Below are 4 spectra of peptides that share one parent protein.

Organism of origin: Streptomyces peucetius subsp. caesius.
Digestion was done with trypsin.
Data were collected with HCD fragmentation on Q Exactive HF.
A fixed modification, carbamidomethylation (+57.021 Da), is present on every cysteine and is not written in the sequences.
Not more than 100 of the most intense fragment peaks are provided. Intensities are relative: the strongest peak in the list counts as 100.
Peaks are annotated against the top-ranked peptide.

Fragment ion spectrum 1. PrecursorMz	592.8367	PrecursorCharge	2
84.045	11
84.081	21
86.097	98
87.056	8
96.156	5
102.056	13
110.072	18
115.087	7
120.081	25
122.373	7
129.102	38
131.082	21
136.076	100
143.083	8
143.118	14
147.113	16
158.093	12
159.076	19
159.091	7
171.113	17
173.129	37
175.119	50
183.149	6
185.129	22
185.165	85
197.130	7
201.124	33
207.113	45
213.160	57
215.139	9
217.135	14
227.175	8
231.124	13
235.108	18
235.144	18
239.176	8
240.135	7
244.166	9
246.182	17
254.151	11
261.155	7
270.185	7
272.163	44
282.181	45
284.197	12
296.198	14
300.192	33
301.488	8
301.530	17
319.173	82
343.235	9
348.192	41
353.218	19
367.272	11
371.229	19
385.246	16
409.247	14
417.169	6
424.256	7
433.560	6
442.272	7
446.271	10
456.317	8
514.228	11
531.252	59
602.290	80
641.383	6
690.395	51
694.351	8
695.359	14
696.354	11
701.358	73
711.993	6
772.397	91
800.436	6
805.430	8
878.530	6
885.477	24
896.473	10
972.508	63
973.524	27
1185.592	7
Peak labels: imm(L/I) = 86.10, internal AV-CO = 143.12, y1-NH3 = 158.09, internal AV = 171.11, internal LS-CO = 173.13, y1 = 175.12, internal LA = 185.13, a2 = 185.17, internal LS = 201.12, b2 = 213.16, internal SLA-H2O = 254.15, internal SLA = 272.16, b3-H2O = 282.18, internal LAV = 284.20, b3 = 300.19, y3 = 319.17, internal SLAV = 371.23, internal LSLA = 385.25, y4-NH3 = 417.17, y5-NH3 = 514.23, y5 = 531.25, y6 = 602.29, y7 = 701.36, y8 = 772.40, y9 = 885.48, y10 = 972.51
Assignment: VLSLAVAPDGSR, probability 99%

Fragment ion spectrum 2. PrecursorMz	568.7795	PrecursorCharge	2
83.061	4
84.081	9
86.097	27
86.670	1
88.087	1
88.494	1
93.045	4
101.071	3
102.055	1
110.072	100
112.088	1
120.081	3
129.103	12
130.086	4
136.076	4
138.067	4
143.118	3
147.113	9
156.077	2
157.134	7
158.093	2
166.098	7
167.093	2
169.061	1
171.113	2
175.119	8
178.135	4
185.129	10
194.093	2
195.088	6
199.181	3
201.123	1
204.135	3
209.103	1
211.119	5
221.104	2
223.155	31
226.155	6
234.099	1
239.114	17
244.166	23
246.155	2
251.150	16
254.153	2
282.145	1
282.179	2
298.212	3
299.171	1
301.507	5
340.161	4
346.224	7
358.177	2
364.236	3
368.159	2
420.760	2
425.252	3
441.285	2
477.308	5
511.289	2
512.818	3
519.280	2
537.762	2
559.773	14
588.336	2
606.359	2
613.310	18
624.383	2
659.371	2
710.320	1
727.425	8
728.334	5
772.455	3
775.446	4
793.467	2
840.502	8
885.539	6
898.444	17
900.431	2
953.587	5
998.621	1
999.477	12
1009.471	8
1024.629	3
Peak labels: imm(L/I) = 86.10, imm(H) = 110.07, imm(R-NH3) = 112.09, imm(F) = 120.08, imm(Y) = 136.08, internal GL-CO = 143.12, y1-NH3 = 158.09, internal GL = 171.11, y1 = 175.12, a2 = 211.12, b2-H2O = 221.10, b2 = 239.11, y2 = 246.16, internal GFY = 368.16, parent-H2O 2+ = 559.77, y5 = 613.31, b7-H2O = 710.32, b7 = 728.33, y8 = 898.44
Assignment: HTGLDGFYAR, probability 99%

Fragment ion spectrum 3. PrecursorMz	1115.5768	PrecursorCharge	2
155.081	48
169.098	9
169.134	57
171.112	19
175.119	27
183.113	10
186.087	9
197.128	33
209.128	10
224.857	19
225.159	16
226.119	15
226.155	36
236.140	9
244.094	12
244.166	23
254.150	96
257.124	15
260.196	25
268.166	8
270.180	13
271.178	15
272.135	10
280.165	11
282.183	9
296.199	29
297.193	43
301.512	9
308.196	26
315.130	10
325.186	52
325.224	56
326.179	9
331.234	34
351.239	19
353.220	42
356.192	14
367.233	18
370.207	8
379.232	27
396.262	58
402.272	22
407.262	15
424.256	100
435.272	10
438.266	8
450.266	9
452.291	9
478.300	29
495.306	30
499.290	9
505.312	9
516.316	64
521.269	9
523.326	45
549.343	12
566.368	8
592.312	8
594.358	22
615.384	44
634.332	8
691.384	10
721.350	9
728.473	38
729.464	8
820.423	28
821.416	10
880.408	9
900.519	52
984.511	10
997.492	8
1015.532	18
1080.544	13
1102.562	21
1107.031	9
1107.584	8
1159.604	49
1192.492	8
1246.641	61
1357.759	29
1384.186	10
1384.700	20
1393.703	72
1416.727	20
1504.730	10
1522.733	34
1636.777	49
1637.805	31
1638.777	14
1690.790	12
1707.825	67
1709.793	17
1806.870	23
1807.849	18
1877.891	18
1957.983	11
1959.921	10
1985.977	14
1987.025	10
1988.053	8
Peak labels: b2 = 155.08, internal PV-CO = 169.13, internal VA = 171.11, internal AN = 186.09, internal PV = 197.13, a3 = 226.16, b3-H2O = 236.14, internal NE = 244.09, b3 = 254.15, internal NAA = 257.12, y2 = 260.20, internal VVA = 270.18, internal PVV = 296.20, internal ANE = 315.13, a4 = 325.22, y3 = 331.23, b4 = 353.22, internal AVAN = 356.19, internal PVVA = 367.23, internal NAAI = 370.21, a5 = 396.26, y4 = 402.27, b5 = 424.26, y5-NH3 = 499.29, b6-H2O = 505.31, y5 = 516.32, b6 = 523.33, a7 = 566.37, b7 = 594.36, y6 = 615.38, b8-NH3 = 691.38, y7 = 728.47, b9-NH3 = 820.42, y9 = 900.52, b10 = 984.51, y10 = 1015.53, y11 = 1102.56, y12 = 1159.60, y13 = 1246.64, y14 = 1393.70, y15-H2O = 1504.73, y15 = 1522.73, y16 = 1636.78, y17-NH3 = 1690.79, y17 = 1707.83, y18 = 1806.87, y19 = 1877.89
Assignment: GPVVAVANEFSGSDGDIVNAAIK, probability 99%

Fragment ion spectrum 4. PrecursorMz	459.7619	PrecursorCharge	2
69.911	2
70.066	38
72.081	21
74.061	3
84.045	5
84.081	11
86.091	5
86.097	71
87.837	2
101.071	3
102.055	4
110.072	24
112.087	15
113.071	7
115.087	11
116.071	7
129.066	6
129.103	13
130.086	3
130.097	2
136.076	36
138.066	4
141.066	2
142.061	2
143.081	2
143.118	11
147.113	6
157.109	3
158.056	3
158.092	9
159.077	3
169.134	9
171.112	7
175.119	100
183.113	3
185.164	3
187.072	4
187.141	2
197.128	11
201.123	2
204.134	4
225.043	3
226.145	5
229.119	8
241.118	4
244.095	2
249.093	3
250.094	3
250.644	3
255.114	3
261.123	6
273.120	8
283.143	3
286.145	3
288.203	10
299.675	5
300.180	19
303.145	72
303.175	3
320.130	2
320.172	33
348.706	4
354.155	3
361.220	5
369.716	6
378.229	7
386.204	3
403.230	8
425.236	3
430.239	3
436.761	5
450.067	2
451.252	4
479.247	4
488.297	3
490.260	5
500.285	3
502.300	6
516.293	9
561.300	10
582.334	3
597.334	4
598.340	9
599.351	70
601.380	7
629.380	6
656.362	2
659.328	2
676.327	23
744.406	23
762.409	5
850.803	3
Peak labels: imm(P) = 70.07, imm(V) = 72.08, imm(L/I) = 86.10, imm(R-NH3) = 112.09, imm(Y) = 136.08, y1-H2O = 157.11, y1-NH3 = 158.09, internal PV-CO = 169.13, y1 = 175.12, internal PV = 197.13, internal LD-CO = 201.12, internal LD = 229.12, y2-NH3 = 273.12, y5 2+ = 300.18, b2-NH3 = 303.15, b2 = 320.17, y6-NH3 2+ = 369.72, y6 2+ = 378.23, y3-NH3 = 386.20, y3 = 403.23, internal PVLD = 425.24, parent-NH3 2+ = 451.25, a4 = 488.30, y4 = 502.30, b4 = 516.29, y5 = 599.35, a5 = 601.38, b5 = 629.38, b6 = 744.41
Assignment: YRPVLDR, probability 99%
Probable co-eluting peptide: AGIDAESVR, charge 2, m/z 459.24; its peaks: b2 = 129.07, y3 = 361.22, y4 = 490.26, y5 = 561.30, y6 = 676.33

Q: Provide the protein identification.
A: Tricorn protease homolog (OGH68_11550, A0ABY6I7V6).

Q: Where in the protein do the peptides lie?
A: HTGLDGFYAR (225-234), VLSLAVAPDGSR (379-390), YRPVLDR (711-717), GPVVAVANEFSGSDGDIVNAAIK (949-971).

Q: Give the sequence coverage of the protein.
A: 5% (52 of 1067 residues).